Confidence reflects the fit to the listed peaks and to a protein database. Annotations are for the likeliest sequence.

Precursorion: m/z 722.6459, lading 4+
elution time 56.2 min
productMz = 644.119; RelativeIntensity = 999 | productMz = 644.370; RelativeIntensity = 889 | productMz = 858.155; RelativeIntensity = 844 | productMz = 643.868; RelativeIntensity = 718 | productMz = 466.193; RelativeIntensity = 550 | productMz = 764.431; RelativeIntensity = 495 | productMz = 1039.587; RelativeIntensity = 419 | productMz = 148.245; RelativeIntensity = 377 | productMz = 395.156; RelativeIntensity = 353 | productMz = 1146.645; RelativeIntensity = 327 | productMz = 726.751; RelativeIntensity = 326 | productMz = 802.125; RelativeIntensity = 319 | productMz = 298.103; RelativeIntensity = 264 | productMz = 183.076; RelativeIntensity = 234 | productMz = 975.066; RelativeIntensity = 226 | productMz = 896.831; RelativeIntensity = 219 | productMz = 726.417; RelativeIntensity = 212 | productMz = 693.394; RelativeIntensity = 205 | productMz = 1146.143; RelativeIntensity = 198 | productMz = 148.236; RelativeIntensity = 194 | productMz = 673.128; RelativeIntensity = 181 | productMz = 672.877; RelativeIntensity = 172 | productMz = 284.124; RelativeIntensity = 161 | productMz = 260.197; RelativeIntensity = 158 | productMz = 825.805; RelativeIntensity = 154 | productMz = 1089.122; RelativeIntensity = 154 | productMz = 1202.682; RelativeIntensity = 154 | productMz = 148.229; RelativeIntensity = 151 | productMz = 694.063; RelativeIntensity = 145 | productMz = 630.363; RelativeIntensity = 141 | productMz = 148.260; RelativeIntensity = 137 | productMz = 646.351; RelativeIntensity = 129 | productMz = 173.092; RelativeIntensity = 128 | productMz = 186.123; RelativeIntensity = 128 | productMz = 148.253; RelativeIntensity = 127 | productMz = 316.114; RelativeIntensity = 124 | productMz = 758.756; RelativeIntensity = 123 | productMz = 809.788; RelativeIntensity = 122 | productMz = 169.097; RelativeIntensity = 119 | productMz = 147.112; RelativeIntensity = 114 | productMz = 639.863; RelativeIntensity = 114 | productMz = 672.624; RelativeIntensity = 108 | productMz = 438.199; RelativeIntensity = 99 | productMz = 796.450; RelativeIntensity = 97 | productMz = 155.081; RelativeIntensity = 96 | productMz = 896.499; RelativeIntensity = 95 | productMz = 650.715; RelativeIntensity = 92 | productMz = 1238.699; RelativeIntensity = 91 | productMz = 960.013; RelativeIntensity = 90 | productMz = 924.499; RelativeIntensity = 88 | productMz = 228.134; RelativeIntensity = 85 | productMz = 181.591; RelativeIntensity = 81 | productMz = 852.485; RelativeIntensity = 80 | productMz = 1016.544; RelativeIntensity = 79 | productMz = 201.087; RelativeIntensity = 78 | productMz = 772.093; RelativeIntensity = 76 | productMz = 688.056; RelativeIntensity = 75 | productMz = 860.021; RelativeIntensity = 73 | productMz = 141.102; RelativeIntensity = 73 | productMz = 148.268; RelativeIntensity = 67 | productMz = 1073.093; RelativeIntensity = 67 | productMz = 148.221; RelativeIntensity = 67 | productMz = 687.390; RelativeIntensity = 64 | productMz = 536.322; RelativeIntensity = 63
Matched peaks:
  147.112 y1 +K
  260.197 y2 +I
  630.363 y5 +PC(cam)I
  860.021 y14²⁺
  975.066 y16²⁺ +TE
  1039.587 y17²⁺ +E
  693.394 y17³⁺
  1089.122 y18²⁺ +V
  726.417 y18³⁺
  1146.143 y19²⁺ +N
  764.431 y19³⁺
  1202.682 y20²⁺ +L
  802.125 y20³⁺
  825.805 y21³⁺ +A
  858.155 y22³⁺ +P
  643.868 y22⁴⁺
  896.499 y23³⁺ +D
  672.624 y23⁴⁺
  201.087 b2 +EA
  316.114 b3 +D
  183.076 b2-H2O
  298.103 b3-H2O
  395.156 b4-H2O
  466.193 b5-H2O
  173.092 a2
  141.102 PA-CO internal
  169.097 PA internal
  228.134 LN internal
  284.124 ADP internal
  644.119 y22⁴⁺ isotope
  644.370 y22⁴⁺ 2nd isotope
  672.877 y23⁴⁺ isotope
  673.128 y23⁴⁺ 2nd isotope
  726.751 y18³⁺ isotope
  896.831 y23³⁺ isotope
  1146.645 y19²⁺ isotope
Assignment: EADPALNVETEIEILKKLNHPC(cam)IIK - 99%
Modified residues: carbamidomethylation on C22; Molecular formula: C128H215N33O40S; Backbone bonds with an ion: 12 of 24; Protein match: Serine/threonine-protein kinase Chk2 (CHEK2, O96017); Position in protein: 263-287; Order not fixed by the main ion series: E1-A2, T10-E11, I12-H20, P21-I23

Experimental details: The sample was digested using trypsin. Measured on Orbitrap Eclipse.